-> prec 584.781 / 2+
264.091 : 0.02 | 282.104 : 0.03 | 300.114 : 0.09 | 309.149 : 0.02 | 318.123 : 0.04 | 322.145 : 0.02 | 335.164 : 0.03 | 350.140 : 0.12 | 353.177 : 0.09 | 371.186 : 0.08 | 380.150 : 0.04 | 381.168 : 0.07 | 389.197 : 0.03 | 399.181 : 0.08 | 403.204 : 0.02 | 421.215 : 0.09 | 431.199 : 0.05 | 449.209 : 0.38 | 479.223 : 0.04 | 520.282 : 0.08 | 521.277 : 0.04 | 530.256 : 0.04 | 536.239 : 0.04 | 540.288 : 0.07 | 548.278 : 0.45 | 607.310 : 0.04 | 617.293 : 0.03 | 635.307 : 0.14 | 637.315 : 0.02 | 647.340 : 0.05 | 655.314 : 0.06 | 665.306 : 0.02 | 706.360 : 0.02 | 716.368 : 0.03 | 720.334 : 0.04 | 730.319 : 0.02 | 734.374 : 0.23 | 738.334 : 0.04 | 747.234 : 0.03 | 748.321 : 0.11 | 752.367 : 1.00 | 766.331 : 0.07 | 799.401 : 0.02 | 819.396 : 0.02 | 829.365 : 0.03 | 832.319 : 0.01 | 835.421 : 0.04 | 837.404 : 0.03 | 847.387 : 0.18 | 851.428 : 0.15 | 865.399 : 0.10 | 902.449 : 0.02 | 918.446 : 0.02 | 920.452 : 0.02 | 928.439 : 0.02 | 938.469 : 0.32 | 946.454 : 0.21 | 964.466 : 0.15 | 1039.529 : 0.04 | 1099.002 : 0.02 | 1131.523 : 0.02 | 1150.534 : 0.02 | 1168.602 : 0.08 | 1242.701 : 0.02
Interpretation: ETSVPDHVVW
Probability: 0.99
Other candidates: none
PTMs: none
Chemical formula: C53H77N13O17
Calculated mass: 1167.5560 Da
Bond coverage: 8 of 9
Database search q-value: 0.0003
Measured neutral mass: 1167.547 Da
Peak assignments: y6 752.367; int. PDHVV 548.278; int. VPDH 449.209; y8 938.469; b9-H2O 946.454; b8-H2O 847.387; b9 964.466; y7 851.428; int. PDH 350.140; b7-H2O 748.321; b8 865.399; b3-H2O 300.114; b4-H2O 399.181; y4 540.288; b7 766.331; y5 655.314; b3 318.123; a7 738.334; a8 837.404; y8-H2O 920.452

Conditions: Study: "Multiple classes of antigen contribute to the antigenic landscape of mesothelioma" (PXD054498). This sample is of Homo sapiens origin. Sample details: material: pleural effusion cells; clinical group: epithelioid malignant pleural mesothelioma; extract: HLA class I peptides (W6/32 immunoprecipitation). These are peptides measured without any protease digest. Instrument used: Bruker Daltonics timsTOF series.